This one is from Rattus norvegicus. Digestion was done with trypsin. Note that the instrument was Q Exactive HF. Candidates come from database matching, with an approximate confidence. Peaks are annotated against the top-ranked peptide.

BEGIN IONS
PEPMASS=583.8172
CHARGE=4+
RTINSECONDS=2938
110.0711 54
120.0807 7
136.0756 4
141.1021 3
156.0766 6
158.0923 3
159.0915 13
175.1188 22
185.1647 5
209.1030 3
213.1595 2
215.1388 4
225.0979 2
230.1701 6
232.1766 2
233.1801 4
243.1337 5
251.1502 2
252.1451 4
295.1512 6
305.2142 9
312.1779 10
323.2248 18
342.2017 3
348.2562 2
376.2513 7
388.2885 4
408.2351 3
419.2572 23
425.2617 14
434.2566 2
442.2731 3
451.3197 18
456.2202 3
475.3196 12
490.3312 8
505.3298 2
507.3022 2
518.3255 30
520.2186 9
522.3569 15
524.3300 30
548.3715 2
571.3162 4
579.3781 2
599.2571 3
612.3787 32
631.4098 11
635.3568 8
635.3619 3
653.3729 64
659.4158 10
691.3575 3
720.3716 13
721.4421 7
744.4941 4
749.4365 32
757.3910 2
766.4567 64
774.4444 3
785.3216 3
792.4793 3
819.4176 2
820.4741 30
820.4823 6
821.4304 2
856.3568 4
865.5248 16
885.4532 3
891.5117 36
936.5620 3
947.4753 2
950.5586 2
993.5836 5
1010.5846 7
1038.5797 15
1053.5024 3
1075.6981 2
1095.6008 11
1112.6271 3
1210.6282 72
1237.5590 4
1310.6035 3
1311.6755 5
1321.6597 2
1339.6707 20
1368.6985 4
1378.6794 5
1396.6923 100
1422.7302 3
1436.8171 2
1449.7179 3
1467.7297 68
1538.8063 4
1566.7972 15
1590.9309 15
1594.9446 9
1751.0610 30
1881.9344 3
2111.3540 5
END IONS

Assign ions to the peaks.
175.1188 y1 +R, 312.1779 y2 +H, 425.2617 y3 +L, 524.3300 y4 +V, 653.3729 y5 +E, 766.4567 y6 +I, 865.5248 y7 +V, 936.5620 y8 +A, 993.5836 y9 +G, 376.2513 b1 +(+304.21)-A, 475.3196 b2 +V, 612.3787 b3 +H, 749.4365 b4 +H, 820.4741 b5 +A, 891.5117 b6 +A, 1038.5797 b7 +F, 1095.6008 b8 +G, 1210.6282 b9 +D, 1339.6707 b10 +E, 1396.6923 b11 +G, 1467.7297 b12 +A, 1566.7972 b13 +V, 158.0923 y1-NH3, 295.1512 y2-NH3, 408.2351 y3-NH3, 507.3022 y4-NH3, 635.3619 y5-H2O, 1321.6597 b10-H2O, 1378.6794 b11-H2O, 1449.7179 b12-H2O, 348.2562 a1, 721.4421 a4, 792.4793 a5, 1010.5846 a7, 1311.6755 a10, 1368.6985 a11, 1538.8063 a13, 185.1647 internal VI-CO, 209.1030 internal HA, 213.1595 internal VI, 215.1388 internal IE-CO, 243.1337 internal IE, 251.1502 internal LH, 342.2017 internal VIE, 110.0711 immonium H, 120.0807 immonium F, 305.2142 whole tag

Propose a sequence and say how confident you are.
(+304.21)-AVHHAAFGDEGAVIEVLHR
ID confidence: 0.99
Lower-ranked matches: none

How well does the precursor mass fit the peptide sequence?
Taking 583.8175 as the calculated m/z, the error equals -0.5 ppm.

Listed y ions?
y1, y2, y3, y4, y5, y6, y7, y8 and y9.

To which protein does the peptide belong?
E3 ubiquitin-protein ligase MIB1 (Mib1, D3ZUV2), residues 500 to 518.